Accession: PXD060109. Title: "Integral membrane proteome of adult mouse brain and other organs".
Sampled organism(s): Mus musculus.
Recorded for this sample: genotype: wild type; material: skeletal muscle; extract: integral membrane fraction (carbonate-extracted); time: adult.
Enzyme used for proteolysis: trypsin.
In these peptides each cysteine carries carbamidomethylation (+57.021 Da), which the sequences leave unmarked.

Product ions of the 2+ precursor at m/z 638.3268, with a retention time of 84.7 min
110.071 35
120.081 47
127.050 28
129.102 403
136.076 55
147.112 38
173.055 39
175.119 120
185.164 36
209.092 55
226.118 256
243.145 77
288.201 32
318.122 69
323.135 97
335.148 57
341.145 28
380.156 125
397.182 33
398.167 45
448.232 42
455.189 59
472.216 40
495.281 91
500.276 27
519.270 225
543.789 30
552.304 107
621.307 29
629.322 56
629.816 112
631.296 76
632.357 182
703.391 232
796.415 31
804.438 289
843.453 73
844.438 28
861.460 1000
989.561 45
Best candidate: GDNKGTAIAICR (firm, 99%)
Theoretical neutral mass: 1274.6401 Da; Precursor mass error: -0.8 ppm; Matched intensity: 69%; Backbone bonds with an ion: 10 of 11; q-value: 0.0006; Protein: Sarcoplasmic/endoplasmic reticulum calcium ATPase 1 (Atp2a1, Q8R429); Protein's organism: Mus musculus; Neutral mass: 1274.639 Da; Specificity: one end was not made by the enzyme; Residues the ladder does not order: G1-D2
Fragment ions:
y1	175.119
y2	335.148
y3	448.232
y4	519.270
y5	632.357
y6	703.391
y7	804.438
y8	861.460
y9	989.561
y9(2+)	495.281
y10(2+)	552.304
b2	173.055
b5	472.216
y2-NH3	318.122
y8-H2O	843.453
y8-NH3	844.438
y10-NH3(2+)	543.789
b4-H2O	397.182
b4-NH3	398.167
b5-NH3	455.189
precursor-H2O(2+)	629.322
precursor-NH3(2+)	629.816
int(NK)	243.145